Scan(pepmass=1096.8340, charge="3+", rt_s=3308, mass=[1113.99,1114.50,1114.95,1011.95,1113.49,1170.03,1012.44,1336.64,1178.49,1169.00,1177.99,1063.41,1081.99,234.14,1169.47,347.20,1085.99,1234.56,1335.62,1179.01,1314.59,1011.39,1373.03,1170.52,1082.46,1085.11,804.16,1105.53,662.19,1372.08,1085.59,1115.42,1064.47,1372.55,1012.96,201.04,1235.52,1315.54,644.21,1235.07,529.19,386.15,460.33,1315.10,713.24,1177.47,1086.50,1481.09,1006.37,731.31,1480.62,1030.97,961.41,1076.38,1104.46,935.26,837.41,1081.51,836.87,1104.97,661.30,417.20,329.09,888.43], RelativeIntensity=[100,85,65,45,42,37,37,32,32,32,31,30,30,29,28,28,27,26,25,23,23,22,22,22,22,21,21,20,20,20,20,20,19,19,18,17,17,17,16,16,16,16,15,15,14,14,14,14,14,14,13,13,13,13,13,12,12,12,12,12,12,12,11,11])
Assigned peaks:
- b2, 201.04
- y2, 234.14
- y3, 347.20
- y4, 460.33
- b5-H2O, 529.19
- b6-H2O, 644.21
- b6, 662.19
- y7, 731.31
- b7-H2O, 804.16
- y18++, 837.41
- b8, 935.26
- y20++, 961.41
- b18++ or y10, 1006.37
- y21++, 1011.95
- y22++, 1085.11
- b21-H2O++ or y23-H2O++, 1104.46
- y23++ or b21++, 1113.49
- y24++, 1177.99
- y25++, 1234.56
- y26++, 1314.59
- y15, 1335.62
- y27++, 1372.08
- y29++, 1480.62
Top hit: EAEGC[+57.0215]DC[+57.0215]LQGFTM[+15.9949]THSLGGGTGSGMGTLLISK
How sure: 0.98
Modifications: carbamidomethylation on C5, carbamidomethylation on C7 and oxidation on M13
Cleavages seen: 15 of 31
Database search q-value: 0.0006

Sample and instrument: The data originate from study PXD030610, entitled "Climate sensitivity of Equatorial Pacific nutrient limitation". Conditions of this sample: organism: marine plankton community; material: filtered near-surface seawater particles. Protease for the digest: trypsin. Measurements were performed with Orbitrap Fusion as the instrument. The fragment scans are low resolution (about ±0.5 m/z).